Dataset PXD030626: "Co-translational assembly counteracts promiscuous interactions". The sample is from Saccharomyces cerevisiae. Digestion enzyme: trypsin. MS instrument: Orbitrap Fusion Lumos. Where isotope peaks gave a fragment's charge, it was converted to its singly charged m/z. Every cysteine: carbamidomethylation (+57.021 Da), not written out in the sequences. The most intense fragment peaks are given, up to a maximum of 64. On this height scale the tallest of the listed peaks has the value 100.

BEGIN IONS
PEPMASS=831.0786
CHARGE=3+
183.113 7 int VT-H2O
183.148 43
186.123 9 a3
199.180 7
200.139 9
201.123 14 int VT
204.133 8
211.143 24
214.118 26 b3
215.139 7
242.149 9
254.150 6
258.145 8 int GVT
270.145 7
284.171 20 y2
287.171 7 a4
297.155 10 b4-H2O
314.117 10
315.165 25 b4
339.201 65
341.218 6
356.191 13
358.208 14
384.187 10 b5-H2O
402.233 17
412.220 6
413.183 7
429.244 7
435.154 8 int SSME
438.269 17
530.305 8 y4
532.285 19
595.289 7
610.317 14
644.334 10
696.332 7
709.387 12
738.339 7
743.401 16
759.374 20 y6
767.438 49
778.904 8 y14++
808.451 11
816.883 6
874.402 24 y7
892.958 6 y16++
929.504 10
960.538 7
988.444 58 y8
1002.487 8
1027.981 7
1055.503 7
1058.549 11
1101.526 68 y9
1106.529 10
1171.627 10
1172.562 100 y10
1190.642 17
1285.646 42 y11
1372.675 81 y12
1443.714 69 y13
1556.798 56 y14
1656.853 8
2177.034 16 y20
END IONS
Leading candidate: GGVTSSSMEVLASLALNDNDFVHK
Probability correct: 99%
Formula: C106H171N29O38S
Mass error: +3.2 ppm
Explained intensity: 57%
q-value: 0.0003
Protein match: NAD-specific glutamate dehydrogenase (GDH2, P33327)
Location: 920-943
Measured neutral mass: 2490.214 Da
Residues the ladder does not order: G1-V3, S5-M8, E9-V10, N19-D20, F21-V22, H23-K24